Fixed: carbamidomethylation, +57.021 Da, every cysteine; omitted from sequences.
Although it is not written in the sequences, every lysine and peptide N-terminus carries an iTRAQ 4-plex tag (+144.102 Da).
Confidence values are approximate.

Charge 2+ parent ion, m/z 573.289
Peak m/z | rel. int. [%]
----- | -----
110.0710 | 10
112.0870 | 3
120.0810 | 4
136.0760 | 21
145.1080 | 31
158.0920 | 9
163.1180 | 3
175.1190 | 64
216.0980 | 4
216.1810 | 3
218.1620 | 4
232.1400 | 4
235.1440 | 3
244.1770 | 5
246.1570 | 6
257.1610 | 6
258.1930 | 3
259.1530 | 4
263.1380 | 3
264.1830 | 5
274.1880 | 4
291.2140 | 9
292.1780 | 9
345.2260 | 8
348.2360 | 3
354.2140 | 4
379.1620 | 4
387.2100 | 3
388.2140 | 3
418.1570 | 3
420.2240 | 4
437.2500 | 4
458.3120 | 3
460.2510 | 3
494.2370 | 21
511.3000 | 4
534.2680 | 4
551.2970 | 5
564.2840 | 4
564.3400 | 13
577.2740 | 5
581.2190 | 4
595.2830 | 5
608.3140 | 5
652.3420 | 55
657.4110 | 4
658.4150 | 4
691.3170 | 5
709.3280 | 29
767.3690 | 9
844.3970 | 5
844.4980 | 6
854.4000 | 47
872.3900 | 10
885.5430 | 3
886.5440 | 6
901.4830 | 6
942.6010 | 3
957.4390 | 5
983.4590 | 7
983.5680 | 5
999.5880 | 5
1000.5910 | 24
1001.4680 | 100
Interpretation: FSDTNYVR
Confidence: 0.99
Modified residues: only the fixed ones; Chemical formula: C48[13C]3H76N13[15N]O16; Matched intensity: 58%; Bonds covered: 7 of 7; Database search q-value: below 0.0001; Protein match: Dynein axonemal heavy chain 3 (Dnah3, Q8BW94); Order not fixed by the main ion series: none
Annotated peaks: 112.0870 -> imm(R-NH3) | 120.0810 -> imm(F) | 136.0760 -> imm(Y) | 145.1080 -> tag ion | 158.0920 -> y1-NH3 | 175.1190 -> y1 | 216.0980 -> int TN | 235.1440 -> int YV-CO | 257.1610 -> y2-NH3 | 263.1380 -> int YV | 264.1830 -> a1 | 274.1880 -> y2 | 292.1780 -> b1 | 379.1620 -> int TNY | 418.1570 -> int SDTN | 420.2240 -> y3-NH3 | 437.2500 -> y3 | 494.2370 -> b3 | 534.2680 -> y4-NH3 | 551.2970 -> y4 | 564.2840 -> p-H2O^2+ | 577.2740 -> b4-H2O | 595.2830 -> b4 | 652.3420 -> y5 | 691.3170 -> b5-H2O | 709.3280 -> b5 | 767.3690 -> y6 | 844.3970 -> a6 | 854.4000 -> y7 | 872.3900 -> b6

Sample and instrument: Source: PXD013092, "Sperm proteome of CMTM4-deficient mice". The origin of the sample is Mus musculus. Sample details: material: sperm; itraq mix: Cmtm4 knockout and wild type. Digest: trypsin. Mass spectrometer: Q Exactive.